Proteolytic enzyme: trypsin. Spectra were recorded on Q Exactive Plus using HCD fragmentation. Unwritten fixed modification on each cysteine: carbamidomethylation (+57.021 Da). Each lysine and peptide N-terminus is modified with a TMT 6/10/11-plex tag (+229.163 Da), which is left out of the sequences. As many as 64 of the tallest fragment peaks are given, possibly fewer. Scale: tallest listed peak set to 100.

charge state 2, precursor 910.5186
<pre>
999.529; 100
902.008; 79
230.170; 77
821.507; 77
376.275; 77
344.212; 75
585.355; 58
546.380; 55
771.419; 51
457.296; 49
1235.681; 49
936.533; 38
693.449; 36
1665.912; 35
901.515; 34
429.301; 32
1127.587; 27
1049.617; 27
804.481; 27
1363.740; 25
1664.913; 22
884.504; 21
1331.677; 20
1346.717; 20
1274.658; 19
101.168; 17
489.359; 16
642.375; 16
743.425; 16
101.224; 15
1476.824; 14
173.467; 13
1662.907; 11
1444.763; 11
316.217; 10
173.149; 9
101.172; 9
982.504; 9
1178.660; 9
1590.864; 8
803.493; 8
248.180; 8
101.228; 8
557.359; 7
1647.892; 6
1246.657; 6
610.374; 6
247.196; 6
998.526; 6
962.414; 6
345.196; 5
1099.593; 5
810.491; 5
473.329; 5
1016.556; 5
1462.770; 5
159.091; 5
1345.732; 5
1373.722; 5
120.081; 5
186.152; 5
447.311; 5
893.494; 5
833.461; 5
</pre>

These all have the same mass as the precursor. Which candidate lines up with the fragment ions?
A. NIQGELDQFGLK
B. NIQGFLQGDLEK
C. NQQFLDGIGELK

Candidate A.

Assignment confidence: 0.99
Ion assignments:
120.081: Imm-F
230.170: whole tag
316.217: a1
344.212: b1
376.275: y1
429.301: a2
457.296: b2
489.359: y2
546.380: y3
557.359: a3
585.355: b3
642.375: b4
693.449: y4
743.425: a5
771.419: b5
804.481: y5-NH3
821.507: y5
884.504: b6
901.515: prec-H2O²⁺
902.008: prec-NH3²⁺
936.533: y6
982.504: b7-NH3
999.529: b7
1049.617: y7
1099.593: a8
1127.587: b8
1178.660: y8
1235.681: y9
1246.657: a9
1274.658: b9
1331.677: b10
1345.732: y10-H2O
1346.717: y10-NH3
1363.740: y10
1444.763: b11
1476.824: y11